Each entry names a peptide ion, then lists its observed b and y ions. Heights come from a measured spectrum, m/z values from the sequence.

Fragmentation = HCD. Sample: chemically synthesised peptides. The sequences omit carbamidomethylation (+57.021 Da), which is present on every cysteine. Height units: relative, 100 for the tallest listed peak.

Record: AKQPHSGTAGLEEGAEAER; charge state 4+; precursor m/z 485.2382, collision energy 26
- 110.0708; 10.5 = imm H
- 175.1190; 17.8 = y1
- 200.1394; 5.7 = b2
- 288.1428; 6.4 = y5²⁺
- 304.1616; 14.9 = y2
- 316.6536; 15.0 = y6²⁺
- 375.1987; 62.5 = y3
- 436.2177; 6.9 = b13³⁺
- 455.2249; 11.2 = b14³⁺
- 468.2383; 68.1 = b10²⁺
- 478.9039; 28.2 = b15³⁺
- 504.2412; 87.3 = y4
- 524.7803; 94.3 = b11²⁺
- 566.2675; 5.1 = y11²⁺
- 575.2784; 35.8 = y5
- 589.3016; 100.0 = b12²⁺
- 632.2998; 85.2 = y6
- 653.8229; 24.8 = b13²⁺
- 682.3337; 33.4 = b14²⁺
- 717.8522; 13.8 = b15²⁺
- 761.3424; 34.3 = y7
- 935.4694; 6.9 = b10

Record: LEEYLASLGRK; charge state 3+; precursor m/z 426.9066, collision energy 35
- 147.1128; 16.4 = y1
- 237.1634; 5.9 = y4²⁺
- 243.1339; 26.5 = b2
- 280.6794; 9.4 = y5²⁺
- 316.1979; 9.4 = y6²⁺
- 360.2354; 28.5 = y3
- 372.1765; 14.3 = b3
- 372.7400; 13.8 = y7²⁺
- 454.2716; 20.3 = y8²⁺
- 473.3195; 29.2 = y4
- 518.7929; 6.9 = y9²⁺
- 535.2399; 6.8 = b4
- 560.3515; 89.3 = y5
- 583.3142; 8.2 = y10²⁺
- 631.3886; 100.0 = y6
- 744.4727; 40.4 = y7
- 907.5359; 9.5 = y8

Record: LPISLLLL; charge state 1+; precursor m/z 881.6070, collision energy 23
- 211.1441; 3.6 = b2
- 324.2282; 4.2 = b3
- 411.2602; 12.8 = b4
- 471.3541; 1.7 = y4
- 524.3442; 46.9 = b5
- 558.3861; 3.0 = y5
- 637.4283; 100.0 = b6
- 750.5124; 75.2 = b7
- 768.5229; 4.5 = y7

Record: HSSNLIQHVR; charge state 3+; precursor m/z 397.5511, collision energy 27
- 175.1190; 22.2 = y1
- 206.1268; 8.0 = y3²⁺
- 213.5902; 1.9 = b4²⁺
- 225.0982; 13.2 = b2
- 270.1323; 2.3 = b5²⁺
- 274.1874; 16.0 = y2
- 312.1302; 2.6 = b3
- 326.6981; 5.2 = y5²⁺
- 383.2401; 3.5 = y6²⁺
- 411.2463; 55.9 = y3
- 426.1732; 66.3 = b4
- 440.2616; 1.7 = y7²⁺
- 483.7776; 3.0 = y8²⁺
- 527.2936; 9.1 = y9²⁺
- 539.2573; 64.8 = b5
- 539.3049; 100.0 = y4
- 652.3889; 25.9 = y5
- 765.4730; 2.9 = y6
- 780.3999; 3.9 = b7
- 879.5159; 1.5 = y7

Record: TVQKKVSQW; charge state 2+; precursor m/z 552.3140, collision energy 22
- 201.1234; 45.9 = b2
- 205.0972; 15.6 = y1
- 329.1819; 15.2 = b3
- 333.1557; 8.3 = y2
- 420.1878; 11.3 = y3
- 450.2691; 47.9 = b8²⁺
- 452.2560; 100.0 = y7²⁺
- 501.7902; 18.2 = y8²⁺
- 585.3719; 11.7 = b5
- 647.3511; 20.8 = y5
- 684.4403; 25.7 = b6
- 771.4723; 12.6 = b7
- 775.4461; 31.8 = y6
- 899.5309; 17.9 = b8
- 903.5047; 84.0 = y7